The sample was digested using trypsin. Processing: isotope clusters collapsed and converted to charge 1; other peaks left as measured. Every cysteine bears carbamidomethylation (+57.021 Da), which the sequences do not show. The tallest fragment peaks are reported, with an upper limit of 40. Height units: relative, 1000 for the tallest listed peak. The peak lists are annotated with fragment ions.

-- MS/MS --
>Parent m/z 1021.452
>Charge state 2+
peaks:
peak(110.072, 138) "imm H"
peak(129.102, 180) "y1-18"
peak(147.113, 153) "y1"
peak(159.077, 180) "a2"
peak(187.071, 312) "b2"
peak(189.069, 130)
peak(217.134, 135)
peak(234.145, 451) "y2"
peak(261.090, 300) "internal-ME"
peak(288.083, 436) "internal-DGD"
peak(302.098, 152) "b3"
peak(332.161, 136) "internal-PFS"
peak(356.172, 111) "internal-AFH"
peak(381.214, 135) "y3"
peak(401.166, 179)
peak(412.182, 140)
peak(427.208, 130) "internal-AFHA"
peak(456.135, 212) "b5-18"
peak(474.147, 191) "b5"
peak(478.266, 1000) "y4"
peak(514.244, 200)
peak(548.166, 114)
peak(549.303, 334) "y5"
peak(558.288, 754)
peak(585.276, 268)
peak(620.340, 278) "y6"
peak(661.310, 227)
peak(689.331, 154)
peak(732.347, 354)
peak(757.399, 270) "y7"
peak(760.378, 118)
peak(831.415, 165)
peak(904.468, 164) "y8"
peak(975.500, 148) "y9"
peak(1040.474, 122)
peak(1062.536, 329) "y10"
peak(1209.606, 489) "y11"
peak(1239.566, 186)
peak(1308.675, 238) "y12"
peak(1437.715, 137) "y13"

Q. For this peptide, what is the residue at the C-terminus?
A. That is lysine (K).

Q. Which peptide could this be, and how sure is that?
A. GEDGDMEVFSAFHAAPFSK
Certainty: 99%

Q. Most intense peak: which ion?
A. The signal at m/z 478.266 is annotated y4: the last 4 residues (PFSK), charge 1+.

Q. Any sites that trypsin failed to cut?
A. Zero missed sites.